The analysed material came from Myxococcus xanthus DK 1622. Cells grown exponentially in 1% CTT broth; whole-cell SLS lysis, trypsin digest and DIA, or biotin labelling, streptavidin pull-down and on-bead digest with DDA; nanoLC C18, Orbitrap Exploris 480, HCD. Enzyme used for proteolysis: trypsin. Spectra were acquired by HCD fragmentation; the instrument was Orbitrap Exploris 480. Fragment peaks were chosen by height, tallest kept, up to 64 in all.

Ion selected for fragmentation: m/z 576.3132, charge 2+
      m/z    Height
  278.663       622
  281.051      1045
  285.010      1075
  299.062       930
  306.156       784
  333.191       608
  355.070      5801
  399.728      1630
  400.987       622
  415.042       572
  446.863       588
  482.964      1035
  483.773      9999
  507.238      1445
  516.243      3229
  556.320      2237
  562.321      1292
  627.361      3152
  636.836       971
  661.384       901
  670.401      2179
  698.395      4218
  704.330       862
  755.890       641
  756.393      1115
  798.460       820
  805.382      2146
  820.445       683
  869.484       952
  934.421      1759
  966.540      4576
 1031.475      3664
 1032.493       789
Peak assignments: 562.321 y(6); 661.384 y(7); 399.728 y(8)++; 869.484 y(9); 966.540 y(10); 483.773 y(10)++; 306.156 int. PAH
Candidate peptides:
* GQPAHVSSGALK | 0.90
Modifications: none
Precursor mass error: +2.1 ppm
Share of listed intensity explained: 32%
Bonds covered: 5 of 11
From protein: DUF1611 domain-containing protein (MXAN_5109, Q1D260)
Residues: 134-145
Taxon: Myxococcus xanthus
Measured neutral mass: 1150.612 Da
Cleavage: one end was not made by the enzyme